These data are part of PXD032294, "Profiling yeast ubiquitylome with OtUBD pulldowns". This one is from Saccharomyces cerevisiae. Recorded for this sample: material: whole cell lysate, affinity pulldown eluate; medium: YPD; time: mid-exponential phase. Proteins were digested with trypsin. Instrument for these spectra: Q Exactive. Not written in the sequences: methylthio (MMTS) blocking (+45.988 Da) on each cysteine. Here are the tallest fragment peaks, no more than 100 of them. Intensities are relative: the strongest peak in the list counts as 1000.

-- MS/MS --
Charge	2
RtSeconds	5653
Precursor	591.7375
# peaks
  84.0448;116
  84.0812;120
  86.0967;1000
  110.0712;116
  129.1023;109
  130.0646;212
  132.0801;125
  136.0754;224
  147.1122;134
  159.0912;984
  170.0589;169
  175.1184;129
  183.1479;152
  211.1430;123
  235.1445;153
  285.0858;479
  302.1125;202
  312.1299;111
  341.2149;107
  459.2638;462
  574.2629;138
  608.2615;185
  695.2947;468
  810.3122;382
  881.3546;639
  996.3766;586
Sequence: WDADSCGGGLR
Assignment confidence: 0.99
Other candidates: n/a
Precursor mass error: +0.9 ppm; Matched intensity: 66%; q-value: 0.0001; Precursor neutral mass: 1181.460 Da
Annotated peaks: y1+ at 175.1184; y5+ at 459.2638; y6+ at 608.2615; y7+ at 695.2947; y8+ at 810.3122; y9+ at 881.3546; y10+ at 996.3766; b2+ at 302.1125; imm(L/I) at 86.0967; imm(W) at 159.0912